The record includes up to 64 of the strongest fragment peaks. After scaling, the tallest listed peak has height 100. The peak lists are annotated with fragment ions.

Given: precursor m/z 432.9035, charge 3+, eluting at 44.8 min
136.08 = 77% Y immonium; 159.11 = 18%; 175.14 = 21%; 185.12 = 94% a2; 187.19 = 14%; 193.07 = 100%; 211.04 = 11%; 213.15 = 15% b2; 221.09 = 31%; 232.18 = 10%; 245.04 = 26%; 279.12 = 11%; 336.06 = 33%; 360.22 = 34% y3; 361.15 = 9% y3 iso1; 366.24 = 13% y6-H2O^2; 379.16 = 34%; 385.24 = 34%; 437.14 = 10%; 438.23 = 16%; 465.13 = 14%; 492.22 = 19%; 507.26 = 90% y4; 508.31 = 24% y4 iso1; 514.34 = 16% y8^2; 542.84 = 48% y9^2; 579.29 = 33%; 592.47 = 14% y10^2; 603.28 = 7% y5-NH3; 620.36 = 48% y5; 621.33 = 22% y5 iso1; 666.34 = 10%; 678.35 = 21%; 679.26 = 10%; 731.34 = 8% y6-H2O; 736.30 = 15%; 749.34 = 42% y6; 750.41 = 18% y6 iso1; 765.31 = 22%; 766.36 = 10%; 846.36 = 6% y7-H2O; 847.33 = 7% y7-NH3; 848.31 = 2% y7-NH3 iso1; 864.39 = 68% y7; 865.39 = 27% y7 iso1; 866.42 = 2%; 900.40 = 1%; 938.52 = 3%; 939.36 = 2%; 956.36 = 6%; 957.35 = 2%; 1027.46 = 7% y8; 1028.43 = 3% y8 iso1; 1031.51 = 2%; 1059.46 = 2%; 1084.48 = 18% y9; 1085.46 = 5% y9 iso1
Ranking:
* IVGYDEIFGRK	99%
Modified residues: none
Formula: C60H93N15O17
Precursor mass error: +1.0 ppm
Order not shown by the fragments: G9-K11

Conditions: Proteolytic enzyme: trypsin. Measured on Orbitrap Fusion (HCD). Fragments were measured at unit resolution, so match them within 0.5 m/z.